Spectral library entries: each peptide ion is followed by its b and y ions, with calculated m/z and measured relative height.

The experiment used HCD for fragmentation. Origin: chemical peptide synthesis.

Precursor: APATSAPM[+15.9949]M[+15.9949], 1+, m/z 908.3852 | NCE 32
169.097 30 b2+
240.134 20 b3+
313.089 80 y2+
410.141 999 y3+
428.214 60 b5+
481.179 70 y4+
499.251 140 b6+
743.339 40 b8+

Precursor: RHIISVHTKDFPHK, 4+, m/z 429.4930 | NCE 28
147.113 379 y1+
147.587 121 b2++
204.129 172 b3++
260.671 103 b4++
264.650 34 y4++
281.836 86 b7+++
284.172 207 y2+
294.167 999 b2+
304.187 86 b5++
358.217 34 b9+++
381.224 207 y3+
386.211 103 y6++
396.560 86 b10+++
407.251 827 b3+
422.251 138 b7++
436.735 121 y7++
505.264 344 y8++
523.620 362 b13+++
528.293 103 y4+
554.799 34 y9++
594.336 52 b10++
598.315 896 y10++
643.320 241 y5+
654.857 465 y11++
771.415 121 y6+
872.462 138 y7+
1009.521 52 y8+

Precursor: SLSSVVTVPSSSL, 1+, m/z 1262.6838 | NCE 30
201.123 100 b2+
288.155 110 b3+
306.166 50 y3+
375.187 60 b4+
393.198 40 y4+
474.256 260 b5+
490.251 999 y5+
573.324 190 b6+
589.319 140 y6+
674.372 90 b7+
773.440 50 b8+